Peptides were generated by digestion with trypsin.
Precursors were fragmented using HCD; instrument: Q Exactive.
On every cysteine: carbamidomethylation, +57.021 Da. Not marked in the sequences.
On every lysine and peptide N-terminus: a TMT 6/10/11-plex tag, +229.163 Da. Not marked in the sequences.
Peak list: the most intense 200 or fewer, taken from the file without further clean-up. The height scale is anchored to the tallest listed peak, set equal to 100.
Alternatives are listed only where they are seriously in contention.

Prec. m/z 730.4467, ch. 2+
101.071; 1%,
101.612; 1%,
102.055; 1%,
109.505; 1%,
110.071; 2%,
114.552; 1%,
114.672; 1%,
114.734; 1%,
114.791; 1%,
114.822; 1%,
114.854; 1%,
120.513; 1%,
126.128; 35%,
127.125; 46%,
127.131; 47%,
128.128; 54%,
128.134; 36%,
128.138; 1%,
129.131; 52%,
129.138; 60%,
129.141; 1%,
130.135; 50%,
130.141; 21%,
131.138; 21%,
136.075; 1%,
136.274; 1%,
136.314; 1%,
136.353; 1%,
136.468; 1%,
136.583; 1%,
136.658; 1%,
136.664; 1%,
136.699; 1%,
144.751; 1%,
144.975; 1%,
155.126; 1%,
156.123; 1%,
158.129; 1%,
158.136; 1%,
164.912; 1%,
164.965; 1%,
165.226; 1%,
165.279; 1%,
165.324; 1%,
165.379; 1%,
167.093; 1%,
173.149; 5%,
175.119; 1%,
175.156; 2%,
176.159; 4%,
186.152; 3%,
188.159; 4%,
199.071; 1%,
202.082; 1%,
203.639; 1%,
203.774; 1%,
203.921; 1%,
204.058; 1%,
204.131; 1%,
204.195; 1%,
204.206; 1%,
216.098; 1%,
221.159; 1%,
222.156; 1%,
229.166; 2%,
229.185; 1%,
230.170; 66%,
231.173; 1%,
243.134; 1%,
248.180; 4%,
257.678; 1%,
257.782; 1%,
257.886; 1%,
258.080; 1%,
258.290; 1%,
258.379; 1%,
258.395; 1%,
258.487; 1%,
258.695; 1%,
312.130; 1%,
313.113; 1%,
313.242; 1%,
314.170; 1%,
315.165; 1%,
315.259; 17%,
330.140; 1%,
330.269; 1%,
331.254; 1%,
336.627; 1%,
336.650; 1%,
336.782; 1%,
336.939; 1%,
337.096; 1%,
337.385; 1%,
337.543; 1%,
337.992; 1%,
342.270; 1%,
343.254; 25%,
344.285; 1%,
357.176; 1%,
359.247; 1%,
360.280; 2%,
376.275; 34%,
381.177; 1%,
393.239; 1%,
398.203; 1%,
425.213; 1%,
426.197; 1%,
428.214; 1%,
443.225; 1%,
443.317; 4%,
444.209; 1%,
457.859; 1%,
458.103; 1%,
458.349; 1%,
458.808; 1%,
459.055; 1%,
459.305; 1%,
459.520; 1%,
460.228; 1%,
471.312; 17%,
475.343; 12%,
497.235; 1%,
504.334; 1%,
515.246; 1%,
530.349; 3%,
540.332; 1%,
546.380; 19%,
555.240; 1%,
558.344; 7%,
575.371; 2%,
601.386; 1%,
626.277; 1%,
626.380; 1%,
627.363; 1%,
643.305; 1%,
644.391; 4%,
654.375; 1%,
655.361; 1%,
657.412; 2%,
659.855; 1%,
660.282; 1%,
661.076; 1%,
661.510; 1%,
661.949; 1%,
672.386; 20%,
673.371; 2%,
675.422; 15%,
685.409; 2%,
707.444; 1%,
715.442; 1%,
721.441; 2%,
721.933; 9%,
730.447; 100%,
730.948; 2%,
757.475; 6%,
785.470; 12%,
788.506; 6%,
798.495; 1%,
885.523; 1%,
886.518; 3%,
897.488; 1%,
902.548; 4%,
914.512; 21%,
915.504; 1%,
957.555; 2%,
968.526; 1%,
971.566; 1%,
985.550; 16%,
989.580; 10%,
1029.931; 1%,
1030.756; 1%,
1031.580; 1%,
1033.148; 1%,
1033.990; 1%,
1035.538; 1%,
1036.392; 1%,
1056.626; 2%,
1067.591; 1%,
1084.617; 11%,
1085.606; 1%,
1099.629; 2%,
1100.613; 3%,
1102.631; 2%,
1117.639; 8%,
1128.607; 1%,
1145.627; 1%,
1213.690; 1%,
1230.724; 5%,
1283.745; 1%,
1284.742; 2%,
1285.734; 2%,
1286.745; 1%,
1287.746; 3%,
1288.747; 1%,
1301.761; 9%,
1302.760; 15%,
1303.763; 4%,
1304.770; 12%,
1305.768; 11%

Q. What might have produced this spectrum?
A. LQSNIEAVK, probability 0.99

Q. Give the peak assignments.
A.
101.071: imm. Q
102.055: imm. E
126.128: tag reporter
127.125: tag reporter
127.131: tag reporter
128.128: tag reporter
128.134: tag reporter
128.138: tag reporter
129.131: tag reporter
129.138: tag reporter
129.141: tag reporter
130.135: tag reporter
130.141: tag reporter
131.138: tag reporter
202.082: internal-SN
216.098: internal-QS
230.170: cleaved tag
231.173: cleaved tag+i
243.134: internal-IE
312.130: internal-QSN-H2O
314.170: internal-IEA
315.165: internal-SNI
315.259: a1
330.140: internal-QSN
343.254: b1
357.176: internal-NIE
359.247: y1-NH3
376.275: y1
428.214: internal-NIEA
443.225: internal-QSNI
443.317: a2
444.209: internal-SNIE
471.312: b2
475.343: y2
530.349: a3
540.332: b3-H2O
546.380: y3
558.344: b3
644.391: a4
654.375: b4-H2O
655.361: b4-NH3
657.412: y4-H2O
672.386: b4
675.422: y4
721.441: parent-H2O^2
721.933: parent-NH3^2
730.447: parent^2
730.948: parent^2+i
757.475: a5
785.470: b5
788.506: y5
885.523: y6-NH3
886.518: a6
897.488: b6-NH3
902.548: y6
914.512: b6
957.555: a7
968.526: b7-NH3
971.566: y7-H2O
985.550: b7
989.580: y7
1056.626: a8
1067.591: b8-NH3
1084.617: b8
1099.629: y8-H2O
1100.613: y8-NH3
1117.639: y8

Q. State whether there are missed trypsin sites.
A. None were missed.

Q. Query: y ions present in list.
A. y1, y2, y3, y4, y5, y6, y7 and y8.